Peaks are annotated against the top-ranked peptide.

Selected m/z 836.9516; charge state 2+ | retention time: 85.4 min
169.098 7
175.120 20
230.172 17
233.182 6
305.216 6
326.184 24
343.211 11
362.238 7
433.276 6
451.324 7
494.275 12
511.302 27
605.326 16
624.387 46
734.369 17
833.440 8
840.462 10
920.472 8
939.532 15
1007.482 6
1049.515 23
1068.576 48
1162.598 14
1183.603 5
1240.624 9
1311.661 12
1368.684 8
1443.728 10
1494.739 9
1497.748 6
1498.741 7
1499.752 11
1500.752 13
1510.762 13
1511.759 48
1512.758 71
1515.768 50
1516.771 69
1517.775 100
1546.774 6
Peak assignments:
175.120 y1
343.211 y3
511.302 y5
624.387 y6
840.462 y8
939.532 y9
1068.576 y10
1183.603 y11
1240.624 y12
1311.661 y13
362.238 b1
433.276 b2
605.326 b4
734.369 b5
833.440 b6
920.472 b7
1049.515 b8
1162.598 b9
326.184 y3-NH3
494.275 y5-NH3
169.098 int. PA
305.216 intact tag
Best hit: (+304.21)-GAGDEVSELPAPAR 99%
PTMs: a TMTpro tag on the N-terminus; Formula: C65[13C]7H118N18[15N]2O25; Calculated mass: 1671.8753 Da; Cleavages seen: 11 of 13; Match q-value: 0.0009; Source protein: Voltage-dependent calcium channel beta subunit-associated regulatory protein (Cbarp, Q66L44); Residues the ladder does not order: P10-A11, P12-A13

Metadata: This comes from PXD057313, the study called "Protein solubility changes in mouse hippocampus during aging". Sample from Mus musculus. The study examines how protein solubility changes in the mouse hippocampus during aging, profiling soluble and insoluble protein fractions. Samples from different ages and fractions were labelled with 18-plex TMT, pooled, and fractionated by basic pH reverse phase chromatography, so each run holds all conditions. Sample details: run type: fraction series; material: hippocampus; fraction: 14. Digestion enzyme: trypsin. Mass spectrometer: Orbitrap Exploris 480. Fragmentation method: HCD.